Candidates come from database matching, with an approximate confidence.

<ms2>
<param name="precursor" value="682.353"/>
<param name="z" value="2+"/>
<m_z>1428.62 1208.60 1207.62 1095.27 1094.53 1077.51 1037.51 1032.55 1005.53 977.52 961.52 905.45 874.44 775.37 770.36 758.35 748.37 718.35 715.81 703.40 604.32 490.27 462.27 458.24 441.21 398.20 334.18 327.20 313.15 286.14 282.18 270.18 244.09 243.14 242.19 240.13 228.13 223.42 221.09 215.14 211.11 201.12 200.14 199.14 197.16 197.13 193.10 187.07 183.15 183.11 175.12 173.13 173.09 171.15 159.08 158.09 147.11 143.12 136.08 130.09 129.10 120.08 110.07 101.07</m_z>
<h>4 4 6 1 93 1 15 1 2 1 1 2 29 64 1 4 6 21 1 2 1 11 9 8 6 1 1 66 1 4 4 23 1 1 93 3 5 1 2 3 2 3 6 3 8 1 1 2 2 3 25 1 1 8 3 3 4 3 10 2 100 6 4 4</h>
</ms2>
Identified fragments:
| m/z | ion |
|---|---|
| 175.12 | y1 |
| 458.24 | y4 |
| 718.35 | y6 |
| 775.37 | y7 |
| 874.44 | y8 |
| 1037.51 | y9 |
| 1094.53 | y10 |
| 1207.62 | y11 |
| 270.18 | b2 |
| 327.20 | b3 |
| 490.27 | b4 |
| 158.09 | y1-NH3 |
| 441.21 | y4-NH3 |
| 758.35 | y7-NH3 |
| 1077.51 | y10-NH3 |
| 129.10 | a1 |
| 242.19 | a2 |
| 462.27 | a4 |
| 159.08 | int. AD-CO |
| 187.07 | int. AD |
| 193.10 | int. GY-CO |
| 221.09 | int. GY |
| 334.18 | int. IGY |
| 136.08 | Imm-Y |
Top hit: [Carbamidomethyl]-VIGYVGPYPADR (fairly confident)
Calculated mass: 1362.6932 Da
Explained intensity: 84%
Backbone bonds with an ion: 8 of 11
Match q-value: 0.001
Protein match: HAD-superfamily hydrolase (BJF96_g6066, A0A2J8D7C1)
Organism: Verticillium dahliae
Observed mass: 1362.691 Da
Order not fixed by the main ion series: P7-Y8, P9-D11

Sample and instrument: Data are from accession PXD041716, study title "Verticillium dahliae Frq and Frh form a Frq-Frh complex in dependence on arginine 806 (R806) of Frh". The sample material stems from Verticillium dahliae JR2. Sample details: strain: JR2; material: mycelium; medium: simulated xylem medium; time: 2 days; extract: GFP pull-down eluate. Protease: trypsin. Acquisition instrument: Q Exactive HF. Where isotope peaks gave a fragment's charge, it was converted to its singly charged m/z.